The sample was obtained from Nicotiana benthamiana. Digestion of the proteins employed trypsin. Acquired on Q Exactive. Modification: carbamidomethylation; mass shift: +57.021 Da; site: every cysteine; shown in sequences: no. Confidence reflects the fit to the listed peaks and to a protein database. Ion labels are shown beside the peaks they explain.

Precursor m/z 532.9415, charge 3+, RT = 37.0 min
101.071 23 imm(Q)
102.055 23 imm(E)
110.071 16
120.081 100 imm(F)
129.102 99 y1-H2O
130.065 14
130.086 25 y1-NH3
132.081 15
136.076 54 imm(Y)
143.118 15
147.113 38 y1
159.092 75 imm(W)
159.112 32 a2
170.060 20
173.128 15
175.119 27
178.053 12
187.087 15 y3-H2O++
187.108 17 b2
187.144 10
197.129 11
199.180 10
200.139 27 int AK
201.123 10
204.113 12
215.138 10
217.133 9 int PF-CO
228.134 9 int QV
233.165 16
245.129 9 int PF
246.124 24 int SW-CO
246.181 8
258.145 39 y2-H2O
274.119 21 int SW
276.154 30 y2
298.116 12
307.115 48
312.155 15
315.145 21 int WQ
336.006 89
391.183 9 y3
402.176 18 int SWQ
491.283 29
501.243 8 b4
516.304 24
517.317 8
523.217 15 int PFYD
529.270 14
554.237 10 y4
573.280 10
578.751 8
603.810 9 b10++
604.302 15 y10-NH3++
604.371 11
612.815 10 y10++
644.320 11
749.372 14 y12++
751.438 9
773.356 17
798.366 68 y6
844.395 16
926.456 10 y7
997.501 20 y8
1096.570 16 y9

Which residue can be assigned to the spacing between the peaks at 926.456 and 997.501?
Between the peaks lies a gap of 71.045, matching alanine (A), for which the residue mass is 71.037.

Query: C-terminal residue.
K, lysine.

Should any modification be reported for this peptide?
No reportable modification.

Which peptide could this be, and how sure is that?
VSWQVAKPFYDEK
Reliability: confident, 99%

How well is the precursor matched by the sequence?
The expected m/z is 532.9401, making the error +2.7 ppm.

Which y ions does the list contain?
y1, y2, y3, y4, y6, y7, y8, y9, y10 and y12.

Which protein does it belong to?
Hydroxymethylglutaryl-CoA synthase (LOC104225983, A0A1U7WBZ4, Nicotiana sylvestris), residues 304 to 316 (shared; other genes: 3).

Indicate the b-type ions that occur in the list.
b2, b4 and b10.